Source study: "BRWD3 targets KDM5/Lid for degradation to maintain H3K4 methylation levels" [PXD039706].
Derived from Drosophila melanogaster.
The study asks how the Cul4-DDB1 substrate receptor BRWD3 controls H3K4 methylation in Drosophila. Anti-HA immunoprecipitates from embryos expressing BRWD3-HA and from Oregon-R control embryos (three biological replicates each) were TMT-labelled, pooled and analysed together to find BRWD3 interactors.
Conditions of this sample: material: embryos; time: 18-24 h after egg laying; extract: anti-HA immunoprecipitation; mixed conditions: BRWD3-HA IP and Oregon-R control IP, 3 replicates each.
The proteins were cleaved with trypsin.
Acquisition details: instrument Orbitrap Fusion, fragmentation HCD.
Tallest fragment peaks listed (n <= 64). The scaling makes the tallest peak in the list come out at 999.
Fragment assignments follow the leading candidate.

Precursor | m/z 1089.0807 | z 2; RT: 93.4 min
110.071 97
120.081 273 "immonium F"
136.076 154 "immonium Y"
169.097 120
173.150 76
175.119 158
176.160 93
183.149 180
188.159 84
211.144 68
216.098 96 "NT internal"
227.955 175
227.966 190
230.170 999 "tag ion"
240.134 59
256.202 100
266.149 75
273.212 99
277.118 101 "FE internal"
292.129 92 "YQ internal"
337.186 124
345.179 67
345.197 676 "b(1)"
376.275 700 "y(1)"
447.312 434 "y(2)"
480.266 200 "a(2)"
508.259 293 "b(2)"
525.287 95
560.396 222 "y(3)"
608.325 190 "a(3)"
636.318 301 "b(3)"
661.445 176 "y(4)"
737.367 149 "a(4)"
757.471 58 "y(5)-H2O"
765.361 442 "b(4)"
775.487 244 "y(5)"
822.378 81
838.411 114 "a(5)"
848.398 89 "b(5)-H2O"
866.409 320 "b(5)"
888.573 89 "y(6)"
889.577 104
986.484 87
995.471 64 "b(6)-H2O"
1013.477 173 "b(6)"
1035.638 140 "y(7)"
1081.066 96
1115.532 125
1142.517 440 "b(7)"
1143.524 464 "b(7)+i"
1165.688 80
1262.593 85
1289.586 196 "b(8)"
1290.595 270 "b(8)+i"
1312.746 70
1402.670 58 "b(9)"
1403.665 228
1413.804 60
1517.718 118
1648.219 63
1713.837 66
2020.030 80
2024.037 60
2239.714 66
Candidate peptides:
  [TMT6plex]-DYQETFEFINTLAK[TMT6plex] 0.99
Modified residues: a TMT 6/10/11-plex tag on the N-terminus and a TMT 6/10/11-plex tag on K14
Formula: C95[13C]8H155N19[15N]2O30
Theoretical neutral mass: 2176.1458 Da
Bond coverage: 13 of 13
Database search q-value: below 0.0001
Measured neutral mass: 2176.147 Da